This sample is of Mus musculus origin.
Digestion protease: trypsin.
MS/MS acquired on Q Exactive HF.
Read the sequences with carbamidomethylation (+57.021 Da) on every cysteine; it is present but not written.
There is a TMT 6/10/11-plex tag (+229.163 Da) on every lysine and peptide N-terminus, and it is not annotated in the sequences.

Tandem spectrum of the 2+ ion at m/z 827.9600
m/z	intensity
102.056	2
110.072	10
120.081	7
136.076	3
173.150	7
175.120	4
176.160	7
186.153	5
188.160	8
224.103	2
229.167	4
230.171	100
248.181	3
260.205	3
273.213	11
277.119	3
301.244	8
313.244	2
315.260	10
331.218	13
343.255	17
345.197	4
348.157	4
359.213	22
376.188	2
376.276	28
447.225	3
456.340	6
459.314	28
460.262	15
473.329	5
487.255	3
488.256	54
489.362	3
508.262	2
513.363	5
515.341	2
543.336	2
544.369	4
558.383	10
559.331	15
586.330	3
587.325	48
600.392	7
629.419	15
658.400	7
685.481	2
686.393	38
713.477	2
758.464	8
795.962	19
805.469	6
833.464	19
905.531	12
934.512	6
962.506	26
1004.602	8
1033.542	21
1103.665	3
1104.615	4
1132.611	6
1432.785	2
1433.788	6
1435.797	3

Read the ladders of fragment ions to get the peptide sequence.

Since the precursor at m/z 827.9600 has charge 2+, its neutral mass is 1653.905 Da.

Reading the b ions from the N-terminus, with a proton (1.007) as the start:
b1 359.213: +358.206 = E with the terminal +229.16
b2 488.256: +129.043 = E
b3 587.325: +99.069 = V
b4 686.393: +99.068 = V
b5 833.464: +147.071 = F
b6 962.506: +129.042 = E
b7 1033.542: +71.036 = A
b8 1132.611: +99.069 = V
The gap from the last b ion to the whole peptide (MH+, less water) is 504.29, which corresponds to tentatively K(+229.16) + M(+15.99), order unknown

Combined: EEVVFEAV[504.29]. These steps give only the mass of each gap.

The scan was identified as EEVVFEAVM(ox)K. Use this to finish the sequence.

Gap 504.29 -> M(ox)K(tmt) (504.293)
Peptide mass: 1653.905 Da (calculated).

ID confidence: firm, 99%
Peaks accounted for: 230.171 [whole tag] | 488.256 [b2] | 587.325 [b3] | 686.393 [b4] | 459.314 [y2-CH4SO] | 376.276 [y1] | 962.506 [b6] | 359.213 [b1] | 1033.542 [b7] | 833.464 [b5] | 795.962 [parent-CH4SO^2+] | 559.331 [a3] | 460.262 [a2] | 629.419 [y4-CH4SO] | 331.218 [a1] | 905.531 [y6-CH4SO] | 558.383 [y3-CH4SO] | 758.464 [y5-CH4SO] | 1004.602 [y7-CH4SO] | 658.400 [a4] | 120.081 [Imm-F] | 805.469 [a5] | 1132.611 [b8] | 934.512 [a6] | 348.157 [int(FEA)] | 1104.615 [a8] | 277.119 [int(FE)] | 1103.665 [y8-CH4SO] | 447.225 [int(VFEA)] | 376.188 [int(VFE)] | 102.056 [Imm-E]